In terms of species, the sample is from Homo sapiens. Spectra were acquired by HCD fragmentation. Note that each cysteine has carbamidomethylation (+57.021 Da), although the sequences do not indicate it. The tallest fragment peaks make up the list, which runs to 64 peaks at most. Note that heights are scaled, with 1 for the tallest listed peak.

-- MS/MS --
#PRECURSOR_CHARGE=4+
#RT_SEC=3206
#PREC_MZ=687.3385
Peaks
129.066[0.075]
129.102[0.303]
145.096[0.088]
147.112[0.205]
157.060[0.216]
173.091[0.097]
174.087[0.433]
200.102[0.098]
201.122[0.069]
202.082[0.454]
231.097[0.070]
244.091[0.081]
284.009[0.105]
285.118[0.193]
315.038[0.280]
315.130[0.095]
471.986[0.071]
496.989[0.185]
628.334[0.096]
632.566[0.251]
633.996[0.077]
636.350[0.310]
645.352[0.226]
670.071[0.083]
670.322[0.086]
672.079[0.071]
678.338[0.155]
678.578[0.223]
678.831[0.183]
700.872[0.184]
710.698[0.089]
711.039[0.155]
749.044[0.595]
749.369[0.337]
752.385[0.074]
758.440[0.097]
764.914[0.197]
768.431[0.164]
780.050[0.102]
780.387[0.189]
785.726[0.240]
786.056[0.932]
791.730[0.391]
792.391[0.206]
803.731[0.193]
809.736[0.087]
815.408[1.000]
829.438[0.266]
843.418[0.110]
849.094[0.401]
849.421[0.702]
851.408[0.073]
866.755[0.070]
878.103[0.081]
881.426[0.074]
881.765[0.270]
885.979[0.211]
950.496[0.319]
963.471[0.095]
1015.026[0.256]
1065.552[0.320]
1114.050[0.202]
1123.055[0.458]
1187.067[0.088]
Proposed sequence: NSTAQDTEELEKEIREDLPVNTSK
Match confidence: 99%
Elemental formula: C113H188N32O47
Calculated mass: 2745.3305 Da
Bond coverage: 16 of 23
Source protein: Protein LYRIC (MTDH, Q86UE4)
Protein positions: 456-479
Neutral mass: 2745.325 Da
Assignments: 129.102 is y1-H2O, 145.096 is int TA-CO, 147.112 is y1, 173.091 is int TA, 174.087 is a2, 200.102 is int AQ, 202.082 is b2, 231.097 is int TE, 244.091 is int QD, 285.118 is b3-H2O, 315.130 is int AQD, 628.334 is y6-NH3, 633.996 is y16^3, 636.350 is y11^2, 645.352 is y6, 700.872 is y12^2, 710.698 is y18^3, 749.044 is y19^3, 758.440 is y7, 764.914 is y13^2, 791.730 is y20^3, 815.408 is y21^3, 829.438 is y14^2, 849.094 is y22^3, 849.421 is y22^3 iso1, 878.103 is y23^3, 885.979 is y15^2, 950.496 is y16^2, 1015.026 is y17^2, 1065.552 is y18^2, 1114.050 is y19-H2O^2, 1123.055 is y19^2